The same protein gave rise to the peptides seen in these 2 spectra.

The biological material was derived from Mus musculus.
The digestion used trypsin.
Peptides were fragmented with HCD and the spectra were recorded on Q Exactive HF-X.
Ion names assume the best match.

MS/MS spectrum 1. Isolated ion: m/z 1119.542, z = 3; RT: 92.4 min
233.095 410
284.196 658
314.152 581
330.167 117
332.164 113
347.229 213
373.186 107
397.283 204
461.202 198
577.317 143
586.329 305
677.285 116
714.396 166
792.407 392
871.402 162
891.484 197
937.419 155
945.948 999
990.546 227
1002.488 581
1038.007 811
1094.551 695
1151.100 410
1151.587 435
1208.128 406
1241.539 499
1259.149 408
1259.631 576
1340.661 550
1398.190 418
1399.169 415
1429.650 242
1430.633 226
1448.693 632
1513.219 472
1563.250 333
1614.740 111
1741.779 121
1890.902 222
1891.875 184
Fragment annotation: 233.095 = b2, 314.152 = b3-H2O, 330.167 = internal TVE, 332.164 = b3, 347.229 = y3, 461.202 = b4, 577.317 = y5, 677.285 = b6, 792.407 = y7, 891.484 = y8, 937.419 = y17-NH3^2, 945.948 = y17^2, 990.546 = y9, 1002.488 = y18^2, 1038.007 = y19^2, 1094.551 = y20^2, 1151.100 = y21^2, 1259.149 = y23^2, 1340.661 = y24^2, 1398.190 = y25^2, 1448.693 = y26^2, 1513.219 = y27^2, 1890.902 = y17
Best candidate: MTVETDYCLLLALPCGRDQEDVVSQTESLK - almost certain

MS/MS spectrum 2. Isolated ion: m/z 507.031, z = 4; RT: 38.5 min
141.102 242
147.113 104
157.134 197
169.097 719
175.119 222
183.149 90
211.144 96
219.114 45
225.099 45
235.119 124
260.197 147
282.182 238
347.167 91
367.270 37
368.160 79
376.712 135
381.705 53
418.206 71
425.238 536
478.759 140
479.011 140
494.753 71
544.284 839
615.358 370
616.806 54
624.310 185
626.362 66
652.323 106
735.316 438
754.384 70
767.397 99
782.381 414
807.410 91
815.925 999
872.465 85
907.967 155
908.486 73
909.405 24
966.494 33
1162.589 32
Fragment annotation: 141.102 = internal PA-CO, 169.097 = internal PA, 175.119 = y1, 183.149 = a2, 211.144 = b2, 235.119 = internal PH, 282.182 = b3, 376.712 = y6^2, 425.238 = y7^2, 478.759 = y17^4, 479.011 = y17^4 isotope, 544.284 = y14^3, 615.358 = y5, 767.397 = y13^2, 807.410 = y14-NH3^2, 815.925 = y14^2, 872.465 = y15^2, 1162.589 = y10
Best candidate: LPAIPTNRPSEPHAQLQR - almost certain

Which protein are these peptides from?
Msx2-interacting protein (Spen, Q62504).